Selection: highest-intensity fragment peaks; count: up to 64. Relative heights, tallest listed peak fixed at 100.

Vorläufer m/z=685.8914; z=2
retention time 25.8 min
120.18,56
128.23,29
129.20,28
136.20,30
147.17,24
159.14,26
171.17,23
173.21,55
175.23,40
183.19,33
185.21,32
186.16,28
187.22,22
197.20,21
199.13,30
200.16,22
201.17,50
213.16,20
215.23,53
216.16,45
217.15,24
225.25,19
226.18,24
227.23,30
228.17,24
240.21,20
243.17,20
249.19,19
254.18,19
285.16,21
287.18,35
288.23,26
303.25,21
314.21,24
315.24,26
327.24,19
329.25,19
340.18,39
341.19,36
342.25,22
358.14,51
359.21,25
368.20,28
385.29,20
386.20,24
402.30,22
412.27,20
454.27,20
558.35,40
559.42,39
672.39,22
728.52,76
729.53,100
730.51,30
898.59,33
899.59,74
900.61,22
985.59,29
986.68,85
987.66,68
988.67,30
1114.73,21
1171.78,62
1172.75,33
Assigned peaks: y1 +R (175.23); y2 +Q (303.25); y3 +V (402.30); y5 +GV (558.35); y7 +GL (728.52); y9 +GL (898.59); y10 +S (985.59); b2 +VT (201.17); b4 +GG (315.24); b5 +A (386.20); y2-H2O (285.16); y3-NH3 (385.29); b2-H2O (183.19); b3-H2O (240.21); b5-H2O (368.20); a2 (173.21); a4 (287.18); a9 (672.39)
Peptide candidates:
- VTGGASGLGLGVVQR 99%
Modified residues: none
Elemental formula: C58H103N19O19
Error: +0.4 ppm
Source protein: 3-hydroxyacyl-CoA dehydrogenase type-2 (725274, A0A7M7G1R7)
Residues: 8-22
Precursor neutral mass: 1369.768 Da
Specificity: one end was not made by the enzyme

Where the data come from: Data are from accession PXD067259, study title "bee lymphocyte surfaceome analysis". This one is from Apis mellifera. Experimental condition: material: hemocytes; extract: cell-surface tryptic shaving peptides. The proteins were cleaved with trypsin. Acquired on Orbitrap Exploris 240 with HCD. Fragment tolerance: 0.5 m/z.